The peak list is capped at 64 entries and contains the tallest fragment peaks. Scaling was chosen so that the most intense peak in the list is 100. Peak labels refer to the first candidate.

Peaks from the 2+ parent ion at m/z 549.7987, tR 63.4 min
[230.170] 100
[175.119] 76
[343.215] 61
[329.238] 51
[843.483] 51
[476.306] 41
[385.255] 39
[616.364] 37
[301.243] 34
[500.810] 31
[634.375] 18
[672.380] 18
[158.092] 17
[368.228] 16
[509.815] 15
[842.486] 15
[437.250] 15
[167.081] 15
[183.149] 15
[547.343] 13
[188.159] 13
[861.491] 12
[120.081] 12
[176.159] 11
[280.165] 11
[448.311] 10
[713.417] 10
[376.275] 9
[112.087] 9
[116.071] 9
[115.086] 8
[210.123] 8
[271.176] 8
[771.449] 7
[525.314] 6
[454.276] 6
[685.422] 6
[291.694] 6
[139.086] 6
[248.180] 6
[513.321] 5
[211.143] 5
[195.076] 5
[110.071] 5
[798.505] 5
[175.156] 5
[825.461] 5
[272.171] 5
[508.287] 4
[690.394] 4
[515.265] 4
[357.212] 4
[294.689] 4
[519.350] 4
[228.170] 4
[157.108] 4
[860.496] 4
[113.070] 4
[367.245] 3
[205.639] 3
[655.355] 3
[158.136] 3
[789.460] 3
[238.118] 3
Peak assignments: imm. R-NH3 = 112.087, imm. F = 120.081, y1-H2O = 157.108, y1-NH3 = 158.092, y1 = 175.119, PL-CO internal = 183.149, PL internal = 211.143, intact tag = 230.170, y2-NH3 = 271.176, a1 = 301.243, b1 = 329.238, y3-H2O = 367.245, y3-NH3 = 368.228, y3 = 385.255, a2 = 448.311, y4-H3PO4 = 454.276, b2 = 476.306, p-H3PO4²⁺ = 500.810, a3 = 519.350, y5-H3PO4 = 525.314, b3 = 547.343, b4-H3PO4 = 616.364, y6-H3PO4 = 672.380, b5-H3PO4 = 713.417
Candidate: (tmt)-VFAS(ph)PLR (99%)
Calculated monoisotopic mass: 1097.5837 Da; Mass error: -0.8 ppm; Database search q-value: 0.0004; Neutral mass: 1097.583 Da

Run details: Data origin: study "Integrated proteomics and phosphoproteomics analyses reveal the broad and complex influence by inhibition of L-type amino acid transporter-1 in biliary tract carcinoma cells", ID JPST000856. The biological material was derived from Homo sapiens. The sample: strain: KKU-100; material: biliary tract cancer cells; extract: IMAC phosphopeptide enrichment. Enzyme: trypsin. What were the spectra measured on? Q Exactive.